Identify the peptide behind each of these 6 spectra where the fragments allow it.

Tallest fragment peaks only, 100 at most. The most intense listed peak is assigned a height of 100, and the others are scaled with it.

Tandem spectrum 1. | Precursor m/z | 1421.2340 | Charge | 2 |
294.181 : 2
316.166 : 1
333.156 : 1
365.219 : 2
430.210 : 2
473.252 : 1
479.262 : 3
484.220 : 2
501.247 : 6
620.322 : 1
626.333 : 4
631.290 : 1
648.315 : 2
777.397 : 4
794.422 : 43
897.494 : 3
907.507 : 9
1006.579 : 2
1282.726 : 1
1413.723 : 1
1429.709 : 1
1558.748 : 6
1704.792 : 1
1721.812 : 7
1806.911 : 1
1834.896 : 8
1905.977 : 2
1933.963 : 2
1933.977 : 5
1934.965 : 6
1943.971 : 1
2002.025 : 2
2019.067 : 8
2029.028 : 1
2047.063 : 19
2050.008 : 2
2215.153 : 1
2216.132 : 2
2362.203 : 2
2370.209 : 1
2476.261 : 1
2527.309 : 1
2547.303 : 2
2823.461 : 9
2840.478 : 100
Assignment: NTVGVGVNRPGC(+57.02)FAEYLVIPAFNAFK at M+1
Assignment confidence: 0.90
Protein's organism: Enterobacter cloacae
Precursor neutral mass: 2840.453 Da (M+1 peak)
Stretches of unproven order: N1-V5, G6-R9, P10-A14, P20-A21, F25-K26
Annotation: {"294.181": "y2", "316.166": "int(PAF)", "333.156": "int(AFN)", "365.219": "y3", "430.210": "int(PAFN)", "479.262": "y4", "501.247": "int(PAFNA)", "626.333": "y5", "648.315": "int(PAFNAF)", "777.397": "y7-NH3", "794.422": "y7", "897.494": "b9", "907.507": "y8", "1006.579": "y9", "1282.726": "y11", "1429.709": "b14", "1558.748": "b15", "1704.792": "b16-NH3", "1721.812": "b16", "1806.911": "a17", "1834.896": "b17", "1905.977": "a18", "1933.963": "b18", "1934.965": "b18 13C", "1943.971": "y17", "2019.067": "a19", "2029.028": "b19-H2O", "2047.063": "b19", "2215.153": "b21", "2362.203": "b22", "2370.209": "y21", "2476.261": "b23", "2547.303": "b24", "2840.478": "precursor"}

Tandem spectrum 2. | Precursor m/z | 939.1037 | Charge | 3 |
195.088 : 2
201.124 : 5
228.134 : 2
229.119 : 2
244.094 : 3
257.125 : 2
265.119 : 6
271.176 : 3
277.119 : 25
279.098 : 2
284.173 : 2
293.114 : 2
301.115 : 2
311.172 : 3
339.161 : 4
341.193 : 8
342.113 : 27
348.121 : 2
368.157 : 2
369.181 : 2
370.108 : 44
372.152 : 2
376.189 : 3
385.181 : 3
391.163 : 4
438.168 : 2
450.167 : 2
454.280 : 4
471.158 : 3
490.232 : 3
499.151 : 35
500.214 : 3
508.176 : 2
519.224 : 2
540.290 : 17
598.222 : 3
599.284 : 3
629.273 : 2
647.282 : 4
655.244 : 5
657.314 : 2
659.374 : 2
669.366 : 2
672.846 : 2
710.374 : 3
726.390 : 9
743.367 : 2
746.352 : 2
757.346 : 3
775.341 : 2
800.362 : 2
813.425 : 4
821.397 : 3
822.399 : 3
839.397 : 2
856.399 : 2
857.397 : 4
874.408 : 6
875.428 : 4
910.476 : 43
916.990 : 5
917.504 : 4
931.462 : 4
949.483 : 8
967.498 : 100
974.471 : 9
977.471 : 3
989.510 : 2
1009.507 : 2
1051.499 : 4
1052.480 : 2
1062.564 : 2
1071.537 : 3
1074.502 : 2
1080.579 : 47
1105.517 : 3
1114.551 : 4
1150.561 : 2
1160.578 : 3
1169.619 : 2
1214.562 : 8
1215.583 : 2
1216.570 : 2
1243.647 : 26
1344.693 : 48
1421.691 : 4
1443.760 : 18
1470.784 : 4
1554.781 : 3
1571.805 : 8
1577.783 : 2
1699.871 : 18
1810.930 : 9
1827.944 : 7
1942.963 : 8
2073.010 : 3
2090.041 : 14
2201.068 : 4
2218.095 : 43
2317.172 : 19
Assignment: C(+47.98)AFEVGAFDQGAQVTYLGPSGSQIGHK
Assignment confidence: 0.85
Error: -0.9 ppm
Precursor neutral mass: 2814.289 Da
Stretches of unproven order: C1-F3, G11-A12, S22-Q23, H26-K27
Annotation: {"195.088": "int(GH)", "201.124": "int(VT)", "228.134": "int(QV)", "229.119": "int(EV)", "244.094": "int(DQ)", "257.125": "int(QGA)", "265.119": "int(TY)", "277.119": "int(FE)", "284.173": "y2", "301.115": "int(DQG)", "341.193": "y3", "342.113": "a3", "370.108": "b3", "372.152": "int(DQGA)", "376.189": "int(FEV)", "385.181": "int(QGAQ)", "391.163": "int(FDQ)", "454.280": "y4", "471.158": "a4", "499.151": "b4", "598.222": "b5", "655.244": "b6", "669.366": "y6", "672.846": "y13++", "726.390": "y7", "813.425": "y8", "910.476": "y9", "949.483": "y10-H2O", "967.498": "y10", "1062.564": "y11-H2O", "1080.579": "y11", "1150.561": "y23-NH3++", "1243.647": "y12", "1344.693": "y13", "1443.760": "y14", "1554.781": "y15-NH3", "1571.805": "y15", "1699.871": "y17", "1810.930": "y18-NH3", "1827.944": "y18", "1942.963": "y19", "2073.010": "y20-NH3", "2090.041": "y20", "2201.068": "y22-NH3", "2218.095": "y22", "2317.172": "y23"}

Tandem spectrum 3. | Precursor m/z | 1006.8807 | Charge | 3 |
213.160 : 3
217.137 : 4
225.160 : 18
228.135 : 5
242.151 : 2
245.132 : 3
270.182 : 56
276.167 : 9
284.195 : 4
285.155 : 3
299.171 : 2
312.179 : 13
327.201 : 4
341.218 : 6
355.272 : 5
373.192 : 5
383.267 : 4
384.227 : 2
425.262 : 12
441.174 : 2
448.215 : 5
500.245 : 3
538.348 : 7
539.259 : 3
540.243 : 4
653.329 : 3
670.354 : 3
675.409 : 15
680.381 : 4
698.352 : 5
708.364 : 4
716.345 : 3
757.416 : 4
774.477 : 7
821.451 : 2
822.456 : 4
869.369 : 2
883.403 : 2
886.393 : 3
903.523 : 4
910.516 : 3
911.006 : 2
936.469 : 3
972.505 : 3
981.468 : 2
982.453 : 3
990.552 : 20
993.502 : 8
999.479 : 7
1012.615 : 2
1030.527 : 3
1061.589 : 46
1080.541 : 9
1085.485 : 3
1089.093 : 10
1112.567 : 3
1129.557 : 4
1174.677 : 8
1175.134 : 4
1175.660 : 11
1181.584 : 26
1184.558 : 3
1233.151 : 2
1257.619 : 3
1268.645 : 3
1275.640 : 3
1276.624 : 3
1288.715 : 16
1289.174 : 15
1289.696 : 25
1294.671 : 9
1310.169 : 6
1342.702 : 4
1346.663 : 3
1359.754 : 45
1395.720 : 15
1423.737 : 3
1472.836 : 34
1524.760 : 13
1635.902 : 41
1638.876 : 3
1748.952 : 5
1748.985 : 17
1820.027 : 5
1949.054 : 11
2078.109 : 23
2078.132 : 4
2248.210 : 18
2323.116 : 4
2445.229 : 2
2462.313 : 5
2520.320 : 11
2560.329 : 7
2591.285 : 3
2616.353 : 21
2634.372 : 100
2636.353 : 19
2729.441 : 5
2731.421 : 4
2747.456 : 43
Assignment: VAVIGGGNTAVEEALYLANIASEVHLIHR at M+2
Assignment confidence: 0.99
Precursor neutral mass: 3017.620 Da (M+2 peak)
Stretches of unproven order: V1-V3, G7-N8, H28-R29
Annotation: {"213.160": "int(VI)", "228.135": "int(NI)", "270.182": "b3", "284.195": "int(AVI)", "285.155": "int(IGGG)", "299.171": "int(LAN)", "312.179": "y2", "327.201": "int(VIGG)", "341.218": "int(AVIG)", "355.272": "a4", "383.267": "b4", "425.262": "y3", "538.348": "y4", "675.409": "y5", "680.381": "y12++", "774.477": "y6", "822.456": "b10-H2O", "903.523": "y7", "910.516": "y16++", "990.552": "y8", "1061.589": "y9", "1089.093": "y19++", "1174.677": "y10", "1175.134": "y21++", "1268.645": "b14", "1288.715": "y11", "1289.174": "y24++", "1359.754": "y12", "1472.836": "y13", "1635.902": "y14", "1748.985": "y15", "1820.027": "y16", "1949.054": "y17", "2078.109": "y18", "2248.210": "y20", "2520.320": "y23", "2560.329": "y24-NH3", "2616.353": "y25-H2O", "2634.372": "y25", "2729.441": "y26-H2O", "2747.456": "y26"}

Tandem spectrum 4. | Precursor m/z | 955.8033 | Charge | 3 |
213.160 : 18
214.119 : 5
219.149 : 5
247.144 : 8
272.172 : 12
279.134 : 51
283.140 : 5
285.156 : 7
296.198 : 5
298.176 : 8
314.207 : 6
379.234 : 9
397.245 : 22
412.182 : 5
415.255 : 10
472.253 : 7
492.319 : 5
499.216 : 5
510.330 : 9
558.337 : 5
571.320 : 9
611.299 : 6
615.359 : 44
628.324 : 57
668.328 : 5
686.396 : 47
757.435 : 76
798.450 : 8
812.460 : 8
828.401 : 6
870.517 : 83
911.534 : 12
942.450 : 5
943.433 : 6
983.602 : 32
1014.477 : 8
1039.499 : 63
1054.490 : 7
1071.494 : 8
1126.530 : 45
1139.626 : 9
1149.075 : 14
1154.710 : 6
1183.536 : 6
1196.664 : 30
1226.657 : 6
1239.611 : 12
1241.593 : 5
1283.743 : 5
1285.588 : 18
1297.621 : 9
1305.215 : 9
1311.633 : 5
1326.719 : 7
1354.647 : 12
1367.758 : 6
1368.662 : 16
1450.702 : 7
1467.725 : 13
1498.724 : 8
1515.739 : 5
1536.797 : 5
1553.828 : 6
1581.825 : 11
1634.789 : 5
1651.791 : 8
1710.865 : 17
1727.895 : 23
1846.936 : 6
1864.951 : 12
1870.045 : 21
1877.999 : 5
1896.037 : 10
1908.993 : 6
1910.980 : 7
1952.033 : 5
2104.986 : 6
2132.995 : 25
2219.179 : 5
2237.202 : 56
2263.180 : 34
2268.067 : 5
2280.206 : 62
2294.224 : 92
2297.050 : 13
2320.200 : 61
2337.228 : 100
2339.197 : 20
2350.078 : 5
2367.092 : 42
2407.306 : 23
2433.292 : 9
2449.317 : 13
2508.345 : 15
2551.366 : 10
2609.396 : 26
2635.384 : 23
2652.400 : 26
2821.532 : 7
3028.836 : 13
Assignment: EAIEK(+43.01)AEEAGVDLVEISPNAEPPVC(+57.02)R
Assignment confidence: 0.80
Next best: (+43.01)-EAIEKAEEAGVDLVEISPNAEPPVC(+57.02)R - 0.10
The site of the modification is ambiguous.
Protein's organism: Enterobacter cloacae
Precursor neutral mass: 2864.388 Da
Annotation, assuming the first: {"611.299": "y5-NH3", "628.324": "y5", "668.328": "b6-NH3", "828.401": "y7", "942.450": "y8", "943.433": "b8", "1014.477": "b9", "1039.499": "y9", "1071.494": "b10", "1126.530": "y10", "1239.611": "y11", "1285.588": "b12", "1368.662": "y12", "1450.702": "y13-NH3", "1467.725": "y13"}

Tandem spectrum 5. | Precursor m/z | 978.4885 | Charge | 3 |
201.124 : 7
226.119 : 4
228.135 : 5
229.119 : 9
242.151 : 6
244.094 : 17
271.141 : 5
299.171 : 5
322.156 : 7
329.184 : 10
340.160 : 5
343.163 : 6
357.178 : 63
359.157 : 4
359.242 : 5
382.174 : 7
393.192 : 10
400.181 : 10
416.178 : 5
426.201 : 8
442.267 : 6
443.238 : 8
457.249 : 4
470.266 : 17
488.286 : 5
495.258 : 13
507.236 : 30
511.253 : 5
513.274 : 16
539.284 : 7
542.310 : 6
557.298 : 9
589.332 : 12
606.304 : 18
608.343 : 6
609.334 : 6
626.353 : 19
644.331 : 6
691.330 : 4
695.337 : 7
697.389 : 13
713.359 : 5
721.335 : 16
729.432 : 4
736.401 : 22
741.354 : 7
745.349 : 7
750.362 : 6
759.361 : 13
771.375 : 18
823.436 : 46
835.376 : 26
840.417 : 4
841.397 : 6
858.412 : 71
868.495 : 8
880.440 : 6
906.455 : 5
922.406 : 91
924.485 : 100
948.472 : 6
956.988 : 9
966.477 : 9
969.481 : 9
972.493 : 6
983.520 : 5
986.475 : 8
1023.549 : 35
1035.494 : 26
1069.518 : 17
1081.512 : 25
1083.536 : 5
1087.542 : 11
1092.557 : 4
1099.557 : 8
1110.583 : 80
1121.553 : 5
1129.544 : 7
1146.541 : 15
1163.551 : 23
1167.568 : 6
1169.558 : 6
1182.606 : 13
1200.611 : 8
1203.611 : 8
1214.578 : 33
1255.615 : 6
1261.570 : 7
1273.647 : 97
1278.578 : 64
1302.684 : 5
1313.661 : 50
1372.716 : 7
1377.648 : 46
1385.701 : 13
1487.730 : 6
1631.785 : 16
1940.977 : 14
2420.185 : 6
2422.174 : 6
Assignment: EAAQILAK(+43.01)DYGVGSDVYSVTSFTELAR
Assignment confidence: 0.90
Error: -0.6 ppm
Precursor neutral mass: 2932.444 Da
Stretches of unproven order: E1-Q4, Y10-G11, G13-S14, L25-R27
Annotation: {"271.141": "int(AAQ)", "359.157": "int(VGSD)", "359.242": "y3", "382.174": "b4-H2O", "400.181": "b4", "470.266": "y4-H2O", "488.286": "y4", "495.258": "b5-H2O", "513.274": "b5", "589.332": "y5", "608.343": "b6-H2O", "609.334": "b6-NH3", "626.353": "b6", "697.389": "b7", "736.401": "y6", "823.436": "y7", "868.495": "b8", "924.485": "y8", "972.493": "precursor-H2O+++", "983.520": "b9", "1023.549": "y9", "1092.557": "y10-H2O", "1110.583": "y10", "1129.544": "b10-NH3", "1203.611": "b11", "1214.578": "b23-H2O++", "1273.647": "y11", "1302.684": "b12", "1372.716": "y12", "1487.730": "y13", "1631.785": "y15"}

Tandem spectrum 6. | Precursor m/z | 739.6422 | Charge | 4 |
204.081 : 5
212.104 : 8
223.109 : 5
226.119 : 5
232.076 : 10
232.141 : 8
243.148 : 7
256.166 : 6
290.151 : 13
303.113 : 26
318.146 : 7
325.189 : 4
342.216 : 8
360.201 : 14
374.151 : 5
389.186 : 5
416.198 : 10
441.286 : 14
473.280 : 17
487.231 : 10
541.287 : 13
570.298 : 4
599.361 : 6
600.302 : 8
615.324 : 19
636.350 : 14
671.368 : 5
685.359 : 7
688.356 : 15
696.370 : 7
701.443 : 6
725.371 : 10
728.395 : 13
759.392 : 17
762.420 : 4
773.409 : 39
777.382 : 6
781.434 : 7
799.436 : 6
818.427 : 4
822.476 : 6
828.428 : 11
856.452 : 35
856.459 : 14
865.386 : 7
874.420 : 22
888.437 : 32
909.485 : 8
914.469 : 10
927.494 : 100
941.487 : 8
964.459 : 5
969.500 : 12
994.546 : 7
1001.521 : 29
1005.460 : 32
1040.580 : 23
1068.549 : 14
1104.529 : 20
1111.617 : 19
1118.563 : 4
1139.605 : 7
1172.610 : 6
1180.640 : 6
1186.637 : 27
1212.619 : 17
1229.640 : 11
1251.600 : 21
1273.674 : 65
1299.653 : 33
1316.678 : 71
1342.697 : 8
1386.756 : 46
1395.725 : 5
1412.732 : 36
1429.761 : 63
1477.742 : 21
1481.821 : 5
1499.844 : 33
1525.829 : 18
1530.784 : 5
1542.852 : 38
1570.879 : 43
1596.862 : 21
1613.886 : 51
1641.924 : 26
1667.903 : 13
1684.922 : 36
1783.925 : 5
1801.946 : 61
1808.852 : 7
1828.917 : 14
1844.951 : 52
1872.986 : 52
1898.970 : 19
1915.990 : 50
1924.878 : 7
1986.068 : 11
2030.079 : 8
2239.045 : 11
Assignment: NKVVTEGAGALAC(+57.02)AALLSGK(+43.01)LDHYIQGR
Assignment confidence: 0.90
Error: +0.0 ppm
Precursor neutral mass: 2954.540 Da
Stretches of unproven order: N1-K2, T5-G7, G19-K20, G27-R28
Annotation: {"204.081": "int(AC(+57.02)-CO)", "226.119": "b2-NH3", "232.076": "int(AC(+57.02))", "232.141": "y2", "243.148": "b2", "256.166": "int(ALA)", "303.113": "int(AC(+57.02)A)", "325.189": "b3-NH3", "342.216": "b3", "360.201": "y3", "374.151": "int(AC(+57.02)AA)", "416.198": "int(ALAC(+57.02))", "441.286": "b4", "473.280": "y4", "615.324": "y10++", "636.350": "y5", "728.395": "b7", "773.409": "y6", "799.436": "b8", "828.428": "b24+++", "856.452": "b9", "888.437": "y7", "909.485": "b10-H2O", "914.469": "y16-NH3++", "927.494": "b10", "1001.521": "y8", "1040.580": "b11", "1111.617": "b12", "1212.619": "y10-NH3", "1229.640": "y10", "1299.653": "y11-NH3", "1316.678": "y11", "1342.697": "b14", "1395.725": "b15-H2O", "1412.732": "y12-NH3", "1429.761": "y12", "1525.829": "y13-NH3", "1542.852": "y13", "1596.862": "y14-NH3", "1613.886": "y14", "1667.903": "y15-NH3", "1684.922": "y15", "1844.951": "y16", "1898.970": "y17-NH3", "1915.990": "y17"}

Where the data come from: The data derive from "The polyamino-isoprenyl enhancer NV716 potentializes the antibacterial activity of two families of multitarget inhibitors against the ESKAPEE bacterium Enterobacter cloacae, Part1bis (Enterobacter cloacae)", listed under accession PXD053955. organism=Enterobacter cloacae. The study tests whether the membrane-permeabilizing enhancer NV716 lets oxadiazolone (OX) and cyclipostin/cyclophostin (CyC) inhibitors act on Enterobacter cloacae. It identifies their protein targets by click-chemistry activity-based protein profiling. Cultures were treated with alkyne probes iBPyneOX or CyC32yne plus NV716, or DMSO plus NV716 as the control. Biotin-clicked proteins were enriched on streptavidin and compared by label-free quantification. The protease here was trypsin. These spectra were measured on Q Exactive Plus. The peak lists were processed by MaxQuant, which moves fragments of known charge to their 1+ m/z.